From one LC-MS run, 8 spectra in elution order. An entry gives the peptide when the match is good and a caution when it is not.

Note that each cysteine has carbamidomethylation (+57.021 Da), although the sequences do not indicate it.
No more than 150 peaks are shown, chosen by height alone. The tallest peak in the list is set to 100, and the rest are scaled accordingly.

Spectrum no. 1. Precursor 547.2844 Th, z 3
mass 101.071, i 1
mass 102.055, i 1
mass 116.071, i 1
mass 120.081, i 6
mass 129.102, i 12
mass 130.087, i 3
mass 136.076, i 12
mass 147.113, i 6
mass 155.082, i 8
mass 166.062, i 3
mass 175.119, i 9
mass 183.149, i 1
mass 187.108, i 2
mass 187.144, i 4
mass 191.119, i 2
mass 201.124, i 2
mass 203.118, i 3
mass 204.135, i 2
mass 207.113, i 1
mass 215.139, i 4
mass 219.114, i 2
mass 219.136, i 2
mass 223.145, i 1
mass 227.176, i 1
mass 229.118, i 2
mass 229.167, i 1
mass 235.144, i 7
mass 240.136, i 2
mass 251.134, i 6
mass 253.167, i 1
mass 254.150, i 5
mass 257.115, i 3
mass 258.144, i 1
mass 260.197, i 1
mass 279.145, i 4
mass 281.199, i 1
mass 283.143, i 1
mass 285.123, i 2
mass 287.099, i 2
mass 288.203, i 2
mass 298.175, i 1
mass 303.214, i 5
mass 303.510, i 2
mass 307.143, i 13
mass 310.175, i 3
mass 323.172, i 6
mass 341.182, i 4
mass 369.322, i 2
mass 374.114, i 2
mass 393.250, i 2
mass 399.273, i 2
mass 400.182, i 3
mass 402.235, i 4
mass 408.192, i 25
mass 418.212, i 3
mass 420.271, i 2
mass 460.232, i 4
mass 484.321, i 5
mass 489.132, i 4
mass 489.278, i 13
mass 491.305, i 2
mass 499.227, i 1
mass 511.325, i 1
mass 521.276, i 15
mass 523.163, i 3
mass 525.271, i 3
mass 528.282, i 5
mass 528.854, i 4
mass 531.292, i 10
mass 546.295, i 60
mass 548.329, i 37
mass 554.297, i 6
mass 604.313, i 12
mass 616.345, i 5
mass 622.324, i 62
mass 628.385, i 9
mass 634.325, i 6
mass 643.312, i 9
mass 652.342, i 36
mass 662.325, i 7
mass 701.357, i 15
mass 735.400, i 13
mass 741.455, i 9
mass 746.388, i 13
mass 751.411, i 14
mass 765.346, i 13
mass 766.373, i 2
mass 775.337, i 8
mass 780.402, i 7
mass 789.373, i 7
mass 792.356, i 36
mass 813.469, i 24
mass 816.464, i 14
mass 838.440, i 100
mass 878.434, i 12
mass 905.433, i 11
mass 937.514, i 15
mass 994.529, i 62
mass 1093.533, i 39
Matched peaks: 147.113 = y1, 307.143 = y2, 408.192 = y3, 521.276 = y4, 622.324 = y5, 735.400 = y6, 792.356 = b7, 905.433 = b8, 129.102 = y1-18, 130.087 = y1-17, 604.313 = y5-18, 235.144 = a2, 287.099 = internal-NGD, 400.182 = internal-NGDL, 136.076 = Imm-Y
Candidate: YVDKNGDLITLTCK (prob. 0.99)

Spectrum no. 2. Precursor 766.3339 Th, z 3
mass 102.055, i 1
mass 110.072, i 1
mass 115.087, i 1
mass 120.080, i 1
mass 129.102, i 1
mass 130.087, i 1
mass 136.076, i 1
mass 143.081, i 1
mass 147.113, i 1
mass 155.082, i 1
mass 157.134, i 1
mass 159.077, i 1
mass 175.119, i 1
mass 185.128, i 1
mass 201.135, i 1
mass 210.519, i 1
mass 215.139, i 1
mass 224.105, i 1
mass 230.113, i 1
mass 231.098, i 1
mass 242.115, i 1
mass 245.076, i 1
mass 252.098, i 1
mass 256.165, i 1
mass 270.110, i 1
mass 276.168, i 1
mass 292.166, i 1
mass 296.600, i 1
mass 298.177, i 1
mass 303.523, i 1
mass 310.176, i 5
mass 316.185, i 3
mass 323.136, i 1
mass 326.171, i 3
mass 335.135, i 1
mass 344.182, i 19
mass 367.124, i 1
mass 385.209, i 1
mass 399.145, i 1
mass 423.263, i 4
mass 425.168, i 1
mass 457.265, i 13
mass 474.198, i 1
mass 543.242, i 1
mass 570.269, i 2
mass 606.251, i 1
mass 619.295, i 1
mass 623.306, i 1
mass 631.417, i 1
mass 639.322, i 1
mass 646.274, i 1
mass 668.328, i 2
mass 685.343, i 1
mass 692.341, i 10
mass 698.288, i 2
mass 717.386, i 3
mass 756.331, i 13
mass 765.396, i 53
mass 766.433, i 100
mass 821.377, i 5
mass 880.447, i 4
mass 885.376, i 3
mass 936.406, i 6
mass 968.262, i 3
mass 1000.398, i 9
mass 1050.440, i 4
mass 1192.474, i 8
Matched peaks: 175.119 = y1, 276.168 = y2, 570.269 = y4, 756.331 = y6, 885.376 = y7, 1000.398 = y8, 606.251 = y10^2+, 185.128 = b2, 256.165 = b3, 821.377 = y7-64, 936.406 = y8-64, 1050.440 = y9-64, 668.328 = b7-18, 157.134 = a2, 270.110 = internal-DGP, 385.209 = internal-LAAE, 102.055 = Imm-E, 120.080 = Imm-F
Candidate: ALAAETEVEDGPNDEGEM[Oxidation]FTR (prob. 0.90)

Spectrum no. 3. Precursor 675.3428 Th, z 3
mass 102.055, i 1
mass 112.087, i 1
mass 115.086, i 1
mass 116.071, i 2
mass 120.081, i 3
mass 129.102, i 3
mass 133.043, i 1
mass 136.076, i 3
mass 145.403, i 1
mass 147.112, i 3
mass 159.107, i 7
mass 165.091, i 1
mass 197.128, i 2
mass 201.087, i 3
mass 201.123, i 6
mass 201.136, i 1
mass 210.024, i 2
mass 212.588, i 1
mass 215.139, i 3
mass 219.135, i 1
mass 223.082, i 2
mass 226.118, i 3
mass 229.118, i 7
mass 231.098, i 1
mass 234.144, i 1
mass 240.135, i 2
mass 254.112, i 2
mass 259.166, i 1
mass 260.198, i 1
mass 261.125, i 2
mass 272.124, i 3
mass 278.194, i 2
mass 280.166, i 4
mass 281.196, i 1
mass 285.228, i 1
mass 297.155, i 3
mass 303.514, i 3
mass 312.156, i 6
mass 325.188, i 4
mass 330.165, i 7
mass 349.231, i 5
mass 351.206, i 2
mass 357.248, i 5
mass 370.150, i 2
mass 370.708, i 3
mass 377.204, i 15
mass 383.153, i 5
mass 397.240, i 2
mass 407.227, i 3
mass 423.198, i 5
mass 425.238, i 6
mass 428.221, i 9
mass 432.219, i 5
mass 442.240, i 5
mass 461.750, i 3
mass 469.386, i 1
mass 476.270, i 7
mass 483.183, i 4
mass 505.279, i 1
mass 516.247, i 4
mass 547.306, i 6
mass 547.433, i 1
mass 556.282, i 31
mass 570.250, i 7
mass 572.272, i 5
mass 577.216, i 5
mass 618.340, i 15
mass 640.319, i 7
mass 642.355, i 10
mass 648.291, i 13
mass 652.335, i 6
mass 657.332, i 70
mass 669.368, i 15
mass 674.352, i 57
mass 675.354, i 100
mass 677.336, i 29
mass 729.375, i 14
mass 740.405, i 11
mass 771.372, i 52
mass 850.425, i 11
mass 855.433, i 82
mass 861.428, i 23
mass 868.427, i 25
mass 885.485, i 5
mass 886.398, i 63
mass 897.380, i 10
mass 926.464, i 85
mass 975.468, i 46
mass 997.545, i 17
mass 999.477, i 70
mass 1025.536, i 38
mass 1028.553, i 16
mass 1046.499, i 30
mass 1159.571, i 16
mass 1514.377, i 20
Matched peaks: 432.219 = y4, 657.332 = y6, 771.372 = y7, 886.398 = y8, 999.477 = y9, 442.240 = b4, 556.282 = b5, 669.368 = b6, 740.405 = b7, 370.708 = b7^2+, 855.433 = b8, 428.221 = b8^2+, 926.464 = b9, 1025.536 = b10, 120.081 = b2-17^2+, 652.335 = b6-17, 997.545 = a10, 201.123 = internal-LD-28, 226.118 = internal-PQ, 229.118 = internal-LD, 297.155 = internal-PQA, 102.055 = Imm-E, 112.087 = Imm-R-17
Candidate: RVADNLADAVLDNPQAGER (prob. 0.99)

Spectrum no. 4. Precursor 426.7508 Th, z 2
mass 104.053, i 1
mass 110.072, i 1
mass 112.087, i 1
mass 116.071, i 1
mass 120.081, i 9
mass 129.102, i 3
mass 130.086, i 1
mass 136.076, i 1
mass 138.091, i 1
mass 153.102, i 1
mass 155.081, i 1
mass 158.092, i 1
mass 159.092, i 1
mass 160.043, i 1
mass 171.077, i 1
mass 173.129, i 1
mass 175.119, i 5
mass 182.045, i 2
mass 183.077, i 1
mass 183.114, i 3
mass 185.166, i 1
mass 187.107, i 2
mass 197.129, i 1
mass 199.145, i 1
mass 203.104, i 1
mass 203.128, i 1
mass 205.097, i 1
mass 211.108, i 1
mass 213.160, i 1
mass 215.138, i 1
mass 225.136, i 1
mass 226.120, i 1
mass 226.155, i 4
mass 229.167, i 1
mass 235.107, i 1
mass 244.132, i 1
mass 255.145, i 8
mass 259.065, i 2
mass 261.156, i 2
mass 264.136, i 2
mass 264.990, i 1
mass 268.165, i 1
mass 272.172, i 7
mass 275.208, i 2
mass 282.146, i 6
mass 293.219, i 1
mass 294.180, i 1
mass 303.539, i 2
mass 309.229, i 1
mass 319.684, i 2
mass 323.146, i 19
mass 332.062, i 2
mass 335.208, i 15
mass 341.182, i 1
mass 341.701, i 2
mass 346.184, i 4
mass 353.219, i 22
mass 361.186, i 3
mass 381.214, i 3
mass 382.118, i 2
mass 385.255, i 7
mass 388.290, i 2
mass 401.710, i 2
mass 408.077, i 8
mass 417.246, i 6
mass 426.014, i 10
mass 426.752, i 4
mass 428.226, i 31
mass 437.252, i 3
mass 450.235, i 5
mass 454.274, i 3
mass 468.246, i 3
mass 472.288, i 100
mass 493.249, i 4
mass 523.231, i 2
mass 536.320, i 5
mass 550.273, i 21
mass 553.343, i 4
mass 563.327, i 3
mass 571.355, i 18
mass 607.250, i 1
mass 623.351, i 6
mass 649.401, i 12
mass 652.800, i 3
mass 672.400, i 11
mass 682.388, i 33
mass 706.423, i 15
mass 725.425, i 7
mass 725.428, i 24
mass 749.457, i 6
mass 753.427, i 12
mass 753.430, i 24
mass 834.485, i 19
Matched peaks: 175.119 = y1, 272.172 = y2, 385.255 = y3, 753.427 = y7, 197.129 = b2, 268.165 = b3, 468.246 = b5, 158.092 = y1-17, 255.145 = y2-17, 319.684 = y6-18^2+, 450.235 = b5-18, 426.752 = precursor^2+, 112.087 = Imm-R-17
Candidate: VPAEALPR (prob. 0.90)

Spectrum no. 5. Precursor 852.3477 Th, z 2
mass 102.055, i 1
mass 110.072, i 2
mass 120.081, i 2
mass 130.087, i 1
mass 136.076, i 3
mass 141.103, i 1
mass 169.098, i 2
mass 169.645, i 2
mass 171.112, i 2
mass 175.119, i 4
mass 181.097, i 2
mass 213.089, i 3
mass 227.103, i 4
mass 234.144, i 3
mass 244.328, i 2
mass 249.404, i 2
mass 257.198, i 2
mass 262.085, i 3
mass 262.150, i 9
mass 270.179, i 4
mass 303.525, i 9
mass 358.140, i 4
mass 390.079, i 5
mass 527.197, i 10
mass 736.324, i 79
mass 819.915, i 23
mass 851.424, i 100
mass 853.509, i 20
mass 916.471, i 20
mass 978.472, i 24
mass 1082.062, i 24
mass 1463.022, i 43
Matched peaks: 175.119 = y1, 262.150 = y2, 736.324 = y6, 262.085 = b3, 120.081 = Imm-F
Candidate: GGM[Oxidation]TFDDLDPDFDSR (prob. 0.90)

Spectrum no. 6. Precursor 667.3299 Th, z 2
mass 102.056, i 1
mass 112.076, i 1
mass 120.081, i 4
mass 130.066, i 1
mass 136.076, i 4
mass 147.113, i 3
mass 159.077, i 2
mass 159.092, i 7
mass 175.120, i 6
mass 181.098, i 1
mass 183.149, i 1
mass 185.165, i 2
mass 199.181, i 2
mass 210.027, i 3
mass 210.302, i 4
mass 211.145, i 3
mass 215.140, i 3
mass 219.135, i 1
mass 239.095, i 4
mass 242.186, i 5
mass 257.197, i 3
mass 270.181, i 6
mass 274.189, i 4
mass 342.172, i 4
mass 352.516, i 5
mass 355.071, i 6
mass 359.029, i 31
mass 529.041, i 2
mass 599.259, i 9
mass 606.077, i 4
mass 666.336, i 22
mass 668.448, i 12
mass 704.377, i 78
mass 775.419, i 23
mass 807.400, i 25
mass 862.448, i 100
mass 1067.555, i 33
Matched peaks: 175.120 = y1, 274.189 = y2, 704.377 = y6, 775.419 = y7, 862.448 = y8, 159.077 = internal-SA, 102.056 = Imm-E, 120.081 = Imm-F, 159.092 = Imm-W
Candidate: GDLWSAPFGEVR (prob. 0.90)

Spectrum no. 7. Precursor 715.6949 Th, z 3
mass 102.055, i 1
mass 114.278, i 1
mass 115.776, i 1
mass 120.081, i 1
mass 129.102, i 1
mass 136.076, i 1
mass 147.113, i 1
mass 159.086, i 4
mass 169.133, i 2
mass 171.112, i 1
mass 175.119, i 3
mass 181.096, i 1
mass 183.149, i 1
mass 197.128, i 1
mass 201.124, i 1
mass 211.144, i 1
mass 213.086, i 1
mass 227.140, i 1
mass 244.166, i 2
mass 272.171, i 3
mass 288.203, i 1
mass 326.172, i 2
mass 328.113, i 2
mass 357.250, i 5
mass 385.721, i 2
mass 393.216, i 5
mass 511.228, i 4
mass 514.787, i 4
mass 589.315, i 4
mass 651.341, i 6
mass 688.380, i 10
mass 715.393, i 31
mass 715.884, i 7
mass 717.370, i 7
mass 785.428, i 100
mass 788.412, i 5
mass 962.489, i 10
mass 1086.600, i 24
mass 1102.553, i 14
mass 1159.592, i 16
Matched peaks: 175.119 = y1, 589.315 = y4, 688.380 = y5, 785.428 = y6, 393.216 = y6^2+, 169.133 = internal-PV-28, 171.112 = internal-GI, 183.149 = internal-IP-28, 197.128 = internal-PV, 211.144 = internal-IP, 326.172 = internal-PVE, 102.055 = Imm-E, 120.081 = Imm-F
Candidate: GTGVFGNQAQETGIPVEVWR (prob. 0.60)

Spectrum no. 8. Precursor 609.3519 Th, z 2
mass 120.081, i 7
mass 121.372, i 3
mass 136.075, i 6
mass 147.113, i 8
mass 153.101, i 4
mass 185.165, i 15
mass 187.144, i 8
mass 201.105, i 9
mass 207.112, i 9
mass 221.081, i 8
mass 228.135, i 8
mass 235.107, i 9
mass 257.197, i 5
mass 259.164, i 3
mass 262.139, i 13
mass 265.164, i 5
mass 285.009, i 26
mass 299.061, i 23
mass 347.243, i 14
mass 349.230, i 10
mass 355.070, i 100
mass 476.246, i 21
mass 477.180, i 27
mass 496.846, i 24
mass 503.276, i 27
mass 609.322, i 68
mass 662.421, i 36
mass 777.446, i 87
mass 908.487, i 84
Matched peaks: 147.113 = y1, 662.421 = y6, 777.446 = y7, 908.487 = y8, 503.276 = y9^2+, 185.165 = a2, 120.081 = Imm-F
Candidate: IVPMDAALFLK (prob. 0.99)

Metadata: The sample derives from Chlamydomonas reinhardtii. The study examines how UV-B exposure changes the proteome of the green alga Chlamydomonas reinhardtii, with attention to photoprotection and light-harvesting complex proteins. Cells were exposed to UV-B or kept under a UV-B-blocking filter, both under dim white light, for 16 h, in three biological replicates each. Recorded for this sample: material: cells, membrane-enriched pellet; treatment: control (UV-B blocked); time: 16 h; medium: High Salt Medium. The protease here was trypsin. The instrument was Q Exactive HF.